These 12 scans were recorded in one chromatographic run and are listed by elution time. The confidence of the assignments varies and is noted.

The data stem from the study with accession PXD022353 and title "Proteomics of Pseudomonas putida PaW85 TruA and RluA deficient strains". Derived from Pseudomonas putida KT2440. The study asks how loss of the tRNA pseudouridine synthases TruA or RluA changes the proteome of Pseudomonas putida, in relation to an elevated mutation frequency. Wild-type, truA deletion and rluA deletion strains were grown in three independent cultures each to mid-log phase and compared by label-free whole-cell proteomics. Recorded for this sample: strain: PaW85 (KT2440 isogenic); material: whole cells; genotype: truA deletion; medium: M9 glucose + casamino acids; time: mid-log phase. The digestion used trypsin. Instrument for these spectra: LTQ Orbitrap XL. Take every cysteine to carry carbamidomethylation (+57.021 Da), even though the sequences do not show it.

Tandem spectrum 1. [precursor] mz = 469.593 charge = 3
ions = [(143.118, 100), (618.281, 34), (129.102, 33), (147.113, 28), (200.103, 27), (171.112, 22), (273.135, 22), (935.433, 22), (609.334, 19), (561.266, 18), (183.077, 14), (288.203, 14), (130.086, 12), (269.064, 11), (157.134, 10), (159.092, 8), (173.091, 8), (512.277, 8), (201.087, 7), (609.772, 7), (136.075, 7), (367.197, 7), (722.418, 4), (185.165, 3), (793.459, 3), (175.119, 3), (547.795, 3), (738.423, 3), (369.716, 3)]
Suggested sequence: AQLATEALGGKGYK
Confidence: good
Fragment ions: 129.102 [y1-H2O+], 130.086 [y1-NH3+], 136.075 [imm(Y)], 147.113 [y1+], 183.077 [b2-NH3+], 200.103 [b2+], 367.197 [y3+], 512.277 [y10++], 547.795 [y11++], 609.334 [y6+], 722.418 [y7+], 793.459 [y8+]

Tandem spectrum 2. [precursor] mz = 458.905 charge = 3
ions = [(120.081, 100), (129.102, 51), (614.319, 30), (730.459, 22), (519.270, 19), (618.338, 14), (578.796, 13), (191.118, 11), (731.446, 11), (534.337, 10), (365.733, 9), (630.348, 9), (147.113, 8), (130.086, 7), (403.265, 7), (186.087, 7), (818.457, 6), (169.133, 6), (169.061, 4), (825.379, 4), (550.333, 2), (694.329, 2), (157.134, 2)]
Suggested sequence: FADRFGMFGAKK
Confidence: firm
Fragment ions: 120.081 [imm(F)], 129.102 [y1-H2O+], 130.086 [y1-NH3+], 147.113 [y1+], 191.118 [a2+], 403.265 [y4+], 550.333 [y5+], 578.796 [y10++], 614.319 [y11++], 694.329 [b6+]

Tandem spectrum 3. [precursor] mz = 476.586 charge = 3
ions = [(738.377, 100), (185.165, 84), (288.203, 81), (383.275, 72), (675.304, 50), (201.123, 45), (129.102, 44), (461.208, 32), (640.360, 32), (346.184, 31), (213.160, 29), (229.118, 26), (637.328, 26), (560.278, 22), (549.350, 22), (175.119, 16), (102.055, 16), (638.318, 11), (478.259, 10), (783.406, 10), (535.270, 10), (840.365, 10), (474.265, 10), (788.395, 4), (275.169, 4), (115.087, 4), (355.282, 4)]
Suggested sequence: RIIPCLDVDNGR
Confidence: firm
Fragment ions: 175.119 [y1+], 346.184 [y3+], 355.282 [a3+], 383.275 [b3+], 461.208 [y4+], 560.278 [y5+], 640.360 [b5+], 675.304 [y6+], 788.395 [y7+]

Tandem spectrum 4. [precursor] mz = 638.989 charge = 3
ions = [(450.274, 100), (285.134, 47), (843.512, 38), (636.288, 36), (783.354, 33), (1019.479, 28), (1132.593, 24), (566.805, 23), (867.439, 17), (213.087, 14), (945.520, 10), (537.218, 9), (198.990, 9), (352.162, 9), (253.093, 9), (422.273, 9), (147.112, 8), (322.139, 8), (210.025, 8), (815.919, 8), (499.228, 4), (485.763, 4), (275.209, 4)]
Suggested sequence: FHHDVFPDQQELFKK
Confidence: firm
Fragment ions: 147.112 [y1+], 213.087 [internal PD], 253.093 [internal HD], 275.209 [y2+], 285.134 [b2+], 352.162 [internal HDV], 422.273 [y3+], 499.228 [internal HDVF], 537.218 [b4+], 566.805 [y9++], 636.288 [b5+], 783.354 [b6+], 815.919 [y13++], 1132.593 [y9+]

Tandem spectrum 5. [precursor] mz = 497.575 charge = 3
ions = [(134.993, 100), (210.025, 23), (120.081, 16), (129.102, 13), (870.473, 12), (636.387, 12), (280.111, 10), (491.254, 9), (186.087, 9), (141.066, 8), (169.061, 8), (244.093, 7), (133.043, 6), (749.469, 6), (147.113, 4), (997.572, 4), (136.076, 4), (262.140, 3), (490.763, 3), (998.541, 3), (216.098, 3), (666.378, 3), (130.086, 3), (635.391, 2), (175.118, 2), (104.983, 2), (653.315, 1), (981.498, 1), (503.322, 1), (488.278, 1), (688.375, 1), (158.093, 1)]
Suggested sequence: ANCFQGFYKLDK
Confidence: firm
Fragment ions: 120.081 [imm(F)], 129.102 [y1-H2O+], 130.086 [y1-NH3+], 133.043 [imm(C(cam))], 136.076 [imm(Y)], 147.113 [y1+], 158.093 [a2+], 169.061 [b2-NH3+], 186.087 [b2+], 262.140 [y2+], 490.763 [y8-H2O++], 491.254 [y8-NH3++], 503.322 [y4+], 653.315 [y10++], 666.378 [y5+], 870.473 [y7+], 981.498 [y8-NH3+], 998.541 [y8+]

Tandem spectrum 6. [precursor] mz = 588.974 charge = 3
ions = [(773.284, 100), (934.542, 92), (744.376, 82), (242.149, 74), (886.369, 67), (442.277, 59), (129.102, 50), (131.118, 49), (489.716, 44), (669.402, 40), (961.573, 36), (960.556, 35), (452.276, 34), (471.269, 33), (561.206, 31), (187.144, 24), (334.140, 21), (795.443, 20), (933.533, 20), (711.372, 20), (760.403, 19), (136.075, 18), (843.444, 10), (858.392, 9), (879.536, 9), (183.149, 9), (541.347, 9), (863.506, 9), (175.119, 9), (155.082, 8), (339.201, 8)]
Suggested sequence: RCEDPDLPLQVPLGR
Confidence: firm
Fragment ions: 175.119 [y1+], 339.201 [internal PLQ], 442.277 [y4+], 541.347 [y5+], 561.206 [b4+], 669.402 [y6+], 773.284 [b6+], 879.536 [y8+], 886.369 [b7+]

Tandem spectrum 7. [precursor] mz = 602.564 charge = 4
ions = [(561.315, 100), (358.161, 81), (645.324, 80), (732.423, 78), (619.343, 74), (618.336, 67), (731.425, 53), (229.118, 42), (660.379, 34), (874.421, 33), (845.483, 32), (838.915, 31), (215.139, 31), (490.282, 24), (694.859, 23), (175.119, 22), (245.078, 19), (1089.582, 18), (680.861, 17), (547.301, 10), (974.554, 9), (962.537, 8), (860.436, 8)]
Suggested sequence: RLAREEGIFCGVSSGGAVAAMLR
Confidence: good
Fragment ions: 175.119 [y1+], 490.282 [y4+], 561.315 [y5+], 645.324 [b11++], 660.379 [y6+], 694.859 [b12++], 731.425 [y7+], 838.915 [b16++], 845.483 [y9+], 874.421 [b17++]

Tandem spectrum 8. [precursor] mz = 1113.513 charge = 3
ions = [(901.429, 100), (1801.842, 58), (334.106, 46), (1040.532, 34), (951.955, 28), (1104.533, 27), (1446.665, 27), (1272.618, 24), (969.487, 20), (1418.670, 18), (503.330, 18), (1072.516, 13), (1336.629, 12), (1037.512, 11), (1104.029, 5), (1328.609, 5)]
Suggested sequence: MSDLGYQSNAQAGLTPCYNNLASYTDSLRK
Confidence: good
Fragment ions: 334.106 [b3+], 503.330 [y4+], 901.429 [y15++], 951.955 [y16++], 969.487 [y8+], 1040.532 [y9+], 1072.516 [y19++], 1272.618 [y23++], 1336.629 [y24++], 1446.665 [y26++], 1801.842 [y15+]

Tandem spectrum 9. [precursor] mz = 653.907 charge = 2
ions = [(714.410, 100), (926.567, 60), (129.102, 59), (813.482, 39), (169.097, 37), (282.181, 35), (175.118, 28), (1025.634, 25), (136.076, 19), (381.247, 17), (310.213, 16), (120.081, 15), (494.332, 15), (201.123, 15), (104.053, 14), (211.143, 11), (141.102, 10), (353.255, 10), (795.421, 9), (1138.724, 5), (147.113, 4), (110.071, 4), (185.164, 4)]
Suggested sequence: APLVLVPVTLER
Confidence: firm
Fragment ions: 141.102 [a2+], 169.097 [b2+], 175.118 [y1+], 201.123 [internal VT], 211.143 [internal PL], 282.181 [b3+], 310.213 [internal PLV], 353.255 [a4+], 381.247 [b4+], 494.332 [b5+], 714.410 [y6+], 813.482 [y7+], 926.567 [y8+], 1025.634 [y9+], 1138.724 [y10+]

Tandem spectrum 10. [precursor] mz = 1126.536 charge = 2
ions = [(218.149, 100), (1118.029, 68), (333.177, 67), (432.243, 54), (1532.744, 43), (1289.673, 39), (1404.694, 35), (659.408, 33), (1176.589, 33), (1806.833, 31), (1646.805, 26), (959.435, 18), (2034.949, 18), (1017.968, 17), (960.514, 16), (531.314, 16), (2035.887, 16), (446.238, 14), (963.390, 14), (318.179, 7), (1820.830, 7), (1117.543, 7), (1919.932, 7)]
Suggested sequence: FGLQCNGADLSEWDKVVDAK
Confidence: firm
Fragment ions: 218.149 [y2+], 318.179 [b3+], 333.177 [y3+], 432.243 [y4+], 446.238 [b4+], 531.314 [y5+], 659.408 [y6+], 959.435 [y17-NH3++], 960.514 [y8+], 963.390 [b9+], 1017.968 [b18++], 1117.543 [prec-H2O++], 1118.029 [prec-NH3++], 1176.589 [y10+], 1289.673 [y11+], 1404.694 [y12+], 1532.744 [y14+], 1646.805 [y15+], 1806.833 [y16+], 1820.830 [b16+], 2034.949 [b18+]

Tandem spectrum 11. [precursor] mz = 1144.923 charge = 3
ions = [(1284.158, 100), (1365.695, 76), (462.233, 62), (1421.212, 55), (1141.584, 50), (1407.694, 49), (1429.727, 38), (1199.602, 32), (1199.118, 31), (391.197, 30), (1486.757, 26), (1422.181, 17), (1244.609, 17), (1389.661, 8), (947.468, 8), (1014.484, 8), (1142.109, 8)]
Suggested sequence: LYNAIQYGIDGNGLIDYDEVERLAVEHKPK
Confidence: tentative
Fragment ions: 391.197 [b3+], 462.233 [b4+], 1141.584 [y20++], 1199.118 [y21++], 1284.158 [y23++], 1365.695 [y24++], 1389.661 [b25-NH3++], 1421.212 [y25-NH3++], 1429.727 [y25++]

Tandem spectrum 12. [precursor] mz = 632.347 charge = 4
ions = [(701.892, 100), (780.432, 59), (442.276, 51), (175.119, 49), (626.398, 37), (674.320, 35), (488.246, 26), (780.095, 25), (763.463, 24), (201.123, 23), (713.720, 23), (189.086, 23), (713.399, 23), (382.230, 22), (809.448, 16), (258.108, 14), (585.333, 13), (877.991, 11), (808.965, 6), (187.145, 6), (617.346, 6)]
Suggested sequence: TSSLGDVIHTLPALTDAAHAIPGIR
Confidence: fair
Alternatives: TSSLGDVIHTLPAITDAAHAIPGIR (speculative)
Mass alone cannot separate the I and L versions.
Fragment ions (top candidate): 175.119 [y1+], 189.086 [b2+], 201.123 [internal SL], 258.108 [b3-H2O+], 382.230 [y7++], 442.276 [y4+], 585.333 [y17+++], 626.398 [y6+], 701.892 [y14++], 713.399 [y21+++], 763.463 [y7+], 780.095 [y23+++], 780.432 [y23+++ iso1], 808.965 [y16++]